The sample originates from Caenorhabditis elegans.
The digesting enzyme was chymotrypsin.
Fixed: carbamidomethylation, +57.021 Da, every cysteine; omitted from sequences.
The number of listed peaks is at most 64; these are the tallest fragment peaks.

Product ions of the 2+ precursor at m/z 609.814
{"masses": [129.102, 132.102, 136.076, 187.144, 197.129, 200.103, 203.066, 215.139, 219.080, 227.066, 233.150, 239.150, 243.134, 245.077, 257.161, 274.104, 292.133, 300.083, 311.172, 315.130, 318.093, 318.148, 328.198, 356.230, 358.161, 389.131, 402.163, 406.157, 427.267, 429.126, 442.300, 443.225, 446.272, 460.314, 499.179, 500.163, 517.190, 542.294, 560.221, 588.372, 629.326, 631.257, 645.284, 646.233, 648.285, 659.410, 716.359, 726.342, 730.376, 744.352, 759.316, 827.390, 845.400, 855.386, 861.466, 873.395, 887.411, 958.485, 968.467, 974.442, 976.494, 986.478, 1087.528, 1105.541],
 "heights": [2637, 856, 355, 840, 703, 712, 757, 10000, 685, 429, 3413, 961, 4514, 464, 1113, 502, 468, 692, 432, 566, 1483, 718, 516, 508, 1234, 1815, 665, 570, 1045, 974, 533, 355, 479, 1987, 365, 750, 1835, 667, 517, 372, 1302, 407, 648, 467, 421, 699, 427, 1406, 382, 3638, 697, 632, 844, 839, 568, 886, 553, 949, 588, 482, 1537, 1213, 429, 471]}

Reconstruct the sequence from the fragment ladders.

With a charge of 2+, the precursor at m/z 609.814 amounts to 1217.613 Da as a neutral molecule.

y series, read from the C-terminus, starting from water plus a proton (19.018):
y1 132.102: +113.084 = L/I
y2 233.150: +101.048 = T
y4 460.314: +227.164 = possibly K + V (order not shown)
y5 588.372: +128.058 = Q
y6 659.410: +71.038 = A
y8 861.466: +202.056 = possibly D + S (order not shown)
y9 976.494: +115.028 = D
y10 1105.541: +129.047 = E
The gap from the last y ion to the whole peptide (MH+) is 113.08, which corresponds to L/I

Starting from a proton (1.007), the b series reads from the N-terminus:
b2 243.134: +242.127 = possibly E + L/I, or K + N (order not shown)
b3 358.161: +115.027 = D
b5 560.221: +202.060 = possibly A + M, or D + S (order not shown)
b6 631.257: +71.036 = A
b7 759.316: +128.059 = Q
b8 887.411: +128.095 = K
b9 986.478: +99.067 = V
b10 1087.528: +101.050 = T
Subtracting water and the last b ion from MH+: 113.08 = L/I

Combined: LED{202.060}AQKVTL. These steps give only the mass of each gap. I and L are not distinguished.

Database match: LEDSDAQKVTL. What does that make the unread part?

202.060 = SD (calculated 202.059)
Calculated mass 1217.614 Da; observed 1217.613 Da.

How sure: very high, 99%
What each peak is:
215.139,a2
243.134,b2
233.150,y2
460.314,y4
389.131,internal DSDA
976.494,y9
318.093,internal DSD
358.161,b3
986.478,b9
257.161,internal QK
427.267,internal AQKV
958.485,y9-H2O
132.102,y1
203.066,internal DS
200.103,internal AQ
659.410,y6
759.316,b7
300.083,internal DSD-H2O
402.163,internal SDAQ
968.467,b9-H2O
861.466,y8
315.130,internal DAQ
887.411,b8
442.300,y4-H2O
560.221,b5
328.198,internal AQK
356.230,internal QKV
274.104,internal SDA
1105.541,y10
245.077,internal ED
227.066,internal ED-H2O
1087.528,b10
631.257,b6
588.372,y5
443.225,internal DAQK